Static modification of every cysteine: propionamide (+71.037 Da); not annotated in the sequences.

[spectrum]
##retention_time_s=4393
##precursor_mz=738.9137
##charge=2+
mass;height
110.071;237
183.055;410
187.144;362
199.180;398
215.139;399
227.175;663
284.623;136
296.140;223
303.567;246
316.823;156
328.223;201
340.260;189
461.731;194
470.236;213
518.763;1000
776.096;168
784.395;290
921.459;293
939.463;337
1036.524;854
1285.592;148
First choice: LILTPPAFSGQVHP [probable]
Modifications: none
Elemental formula: C70H109N17O18
Precursor error: -0.5 ppm
Source protein: Glycine N-acyltransferase-like protein (GLYATL3, E1BI09)
Organism: Bos taurus
Precursor neutral mass: 1475.813 Da
Stretches of unproven order: P6-P14
Peak assignments: {"939.46": "y9", "470.24": "y9(2+)", "1036.52": "y10", "518.76": "y10(2+)", "227.18": "b2", "340.26": "b3", "921.46": "y9-H2O", "199.18": "a2", "187.14": "int(LT-CO)", "215.14": "int(LT)", "328.22": "int(ILT)", "110.07": "immonium H"}

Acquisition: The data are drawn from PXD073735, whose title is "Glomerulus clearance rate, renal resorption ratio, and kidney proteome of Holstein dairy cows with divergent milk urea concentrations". The material is from Bos taurus. Recorded for this sample: strain: German Holstein; material: kidney cortex and medulla; medium: total mixed ration, 15% crude protein. The protease used was trypsin. Mass spectrometer used: Q Exactive HF.